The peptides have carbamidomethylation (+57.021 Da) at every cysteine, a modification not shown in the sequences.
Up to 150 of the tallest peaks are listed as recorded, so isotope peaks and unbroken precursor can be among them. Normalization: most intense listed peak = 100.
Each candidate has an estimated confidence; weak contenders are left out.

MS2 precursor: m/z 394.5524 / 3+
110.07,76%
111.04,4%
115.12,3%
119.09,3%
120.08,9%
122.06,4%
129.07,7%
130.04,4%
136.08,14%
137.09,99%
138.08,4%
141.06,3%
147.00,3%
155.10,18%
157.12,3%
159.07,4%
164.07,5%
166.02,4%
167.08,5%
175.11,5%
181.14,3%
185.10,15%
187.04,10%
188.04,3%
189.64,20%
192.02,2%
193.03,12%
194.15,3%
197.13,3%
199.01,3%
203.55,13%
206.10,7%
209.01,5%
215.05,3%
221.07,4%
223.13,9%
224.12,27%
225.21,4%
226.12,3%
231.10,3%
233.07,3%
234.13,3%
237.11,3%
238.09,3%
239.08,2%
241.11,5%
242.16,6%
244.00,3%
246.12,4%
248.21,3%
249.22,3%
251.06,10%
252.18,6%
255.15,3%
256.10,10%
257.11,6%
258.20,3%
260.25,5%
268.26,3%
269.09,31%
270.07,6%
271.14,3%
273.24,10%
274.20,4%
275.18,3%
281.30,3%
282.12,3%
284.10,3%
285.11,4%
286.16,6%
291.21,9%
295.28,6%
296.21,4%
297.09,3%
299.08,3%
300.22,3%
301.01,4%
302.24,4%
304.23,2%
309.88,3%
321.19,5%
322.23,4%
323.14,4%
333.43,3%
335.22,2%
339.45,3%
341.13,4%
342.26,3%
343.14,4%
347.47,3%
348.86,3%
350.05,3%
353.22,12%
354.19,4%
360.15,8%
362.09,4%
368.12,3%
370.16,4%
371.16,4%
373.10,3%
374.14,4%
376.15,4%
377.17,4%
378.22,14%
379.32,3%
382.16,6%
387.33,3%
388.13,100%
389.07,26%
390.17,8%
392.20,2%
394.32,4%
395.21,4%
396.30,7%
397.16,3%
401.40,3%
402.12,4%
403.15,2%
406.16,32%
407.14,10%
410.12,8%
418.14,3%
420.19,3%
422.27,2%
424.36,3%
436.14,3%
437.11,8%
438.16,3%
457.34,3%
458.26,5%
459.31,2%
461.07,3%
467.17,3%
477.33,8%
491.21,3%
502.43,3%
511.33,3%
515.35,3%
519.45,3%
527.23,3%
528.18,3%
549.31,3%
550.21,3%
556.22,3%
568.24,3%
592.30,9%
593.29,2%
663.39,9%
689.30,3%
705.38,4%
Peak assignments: immonium H at 110.07, y1-H2O at 137.09, y1 at 155.10, y3++ at 189.64, b3++ at 203.55, b2-H2O at 251.06, b2 at 269.09, y2-H2O at 273.24, y2 at 291.21, b6++ at 353.22, y3 at 378.22, y3 M+1 at 379.32, b3 at 406.16, b3 M+1 at 407.14, y4 at 477.33, y5 at 592.30, y5 M+1 at 593.29, y6 at 663.39
Sequences that fit: {"HMHIADVSK[Label:13C(6)15N(2)]K[Label:13C(6)15N(2)]": 0.99}
Monoisotopic mass: 1180.6358 Da; Explained intensity: 36%; Precursor neutral mass: 1180.635 Da; Residues the ladder does not order: H1-M2

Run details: Derived from Homo sapiens. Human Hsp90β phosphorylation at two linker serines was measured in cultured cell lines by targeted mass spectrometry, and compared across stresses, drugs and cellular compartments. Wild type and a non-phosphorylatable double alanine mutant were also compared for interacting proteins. What were the spectra measured on? Orbitrap Fusion. Fragment tolerance: 0.5 m/z.